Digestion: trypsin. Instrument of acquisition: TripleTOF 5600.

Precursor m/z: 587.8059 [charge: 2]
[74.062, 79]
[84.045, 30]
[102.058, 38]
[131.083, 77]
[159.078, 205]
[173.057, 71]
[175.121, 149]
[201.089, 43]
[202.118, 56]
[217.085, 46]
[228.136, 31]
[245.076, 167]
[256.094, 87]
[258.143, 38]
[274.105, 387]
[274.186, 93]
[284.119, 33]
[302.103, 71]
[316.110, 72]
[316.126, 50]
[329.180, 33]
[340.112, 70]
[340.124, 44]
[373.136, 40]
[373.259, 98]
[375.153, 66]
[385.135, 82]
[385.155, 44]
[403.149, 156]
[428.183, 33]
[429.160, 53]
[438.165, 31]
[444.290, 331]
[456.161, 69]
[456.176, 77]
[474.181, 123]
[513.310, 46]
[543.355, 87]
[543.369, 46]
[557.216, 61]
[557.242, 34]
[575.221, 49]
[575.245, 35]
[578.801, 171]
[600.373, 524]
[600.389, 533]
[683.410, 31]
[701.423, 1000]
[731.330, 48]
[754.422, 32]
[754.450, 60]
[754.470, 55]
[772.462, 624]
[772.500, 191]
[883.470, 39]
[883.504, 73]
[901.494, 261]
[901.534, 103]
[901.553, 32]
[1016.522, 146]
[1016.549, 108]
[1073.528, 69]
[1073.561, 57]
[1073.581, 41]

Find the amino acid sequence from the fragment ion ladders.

The precursor m/z of 587.8059 at charge 2+ translates to a neutral mass of 1173.597 Da.

y ions read from the C-terminal end; the starting point is water plus a proton (19.018):
y1 175.121: +156.103 = R
y2 274.186: +99.065 = V
y3 373.259: +99.073 = V
y4 444.290: +71.031 = A
y5 543.355: +99.065 = V
y6 600.389: +57.034 = G
y7 701.423: +101.034 = T
y8 772.462: +71.039 = A
y9 901.494: +129.032 = E
y11 1073.561: +172.067 = possibly A + T, or D + G
Step from the final y ion to the whole peptide (MH+): 101.04 = T

b ladder, read from the N-terminal end, beginning with a proton (1.007):
b2 159.078: +158.071 = possibly A + S, or G + T
b3 274.105: +115.027 = D
b4 403.149: +129.044 = E
b5 474.181: +71.032 = A
b6 575.221: +101.040 = T
b? 731.330: +156.109 = possibly R, or G + V

Between the cleavages of b 159.078 and y 1073.561, by the precursor mass: 57.03 = G

Record: peptide TGDEATGVAVVR, matched; mass 1173.599 Da, calculated.

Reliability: 99%
Peak assignments:
mz,ion
701.423,y(7)
772.462,y(8)
600.389,y(6)
274.105,b(3)
444.290,y(4)
901.494,y(9)
159.078,b(2)
578.801,precursor-H2O 2+
245.076,int(DE)
403.149,b(4)
175.121,y(1)
474.181,b(5)
1016.549,y(10)
373.259,y(3)
274.186,y(2)
256.094,b(3)-H2O
543.355,y(5)
385.135,b(4)-H2O
131.083,a(2)
456.176,b(5)-H2O
883.504,y(9)-H2O
173.057,int(GD)
375.153,a(4)
557.216,b(6)-H2O
754.450,y(8)-H2O
1073.561,y(11)
575.221,b(6)
731.330,b(8)
201.089,int(EA)
373.136,int(GDEA)
258.143,int(TGV)
329.180,int(ATGV)
683.410,y(7)-H2O
228.136,int(GVA)
84.045,immonium E-H2O